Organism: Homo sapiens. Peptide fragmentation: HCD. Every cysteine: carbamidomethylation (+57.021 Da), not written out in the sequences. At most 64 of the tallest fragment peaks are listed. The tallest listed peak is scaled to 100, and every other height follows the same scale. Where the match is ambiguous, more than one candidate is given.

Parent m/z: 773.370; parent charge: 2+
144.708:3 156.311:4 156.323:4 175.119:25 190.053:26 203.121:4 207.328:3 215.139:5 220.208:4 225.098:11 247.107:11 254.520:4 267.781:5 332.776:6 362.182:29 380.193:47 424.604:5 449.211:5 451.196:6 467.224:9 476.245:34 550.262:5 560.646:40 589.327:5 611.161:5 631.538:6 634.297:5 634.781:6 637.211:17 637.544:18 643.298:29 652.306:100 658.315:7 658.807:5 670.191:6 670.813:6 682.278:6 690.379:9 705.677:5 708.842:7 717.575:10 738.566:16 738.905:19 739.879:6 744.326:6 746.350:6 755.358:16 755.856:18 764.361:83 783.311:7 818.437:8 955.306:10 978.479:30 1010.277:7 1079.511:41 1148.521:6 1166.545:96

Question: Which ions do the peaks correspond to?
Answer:
652.306 → y(11)++
1166.545 → y(10)+
764.361 → p-H2O++
380.193 → b(3)+
1079.511 → y(9)+
476.245 → y(4)+
643.298 → y(11)-H2O++
362.182 → b(3)-H2O+
175.119 → y(1)+
225.098 → int HS
690.379 → y(6)+
467.224 → b(4)+
818.437 → y(7)+
708.842 → y(12)++
589.327 → y(5)+
550.262 → b(5)-H2O+
215.139 → a(2)+
449.211 → b(4)-H2O+

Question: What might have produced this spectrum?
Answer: ELHSTCQTISVDR
ID confidence: 0.99

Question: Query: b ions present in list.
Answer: b3 and b4.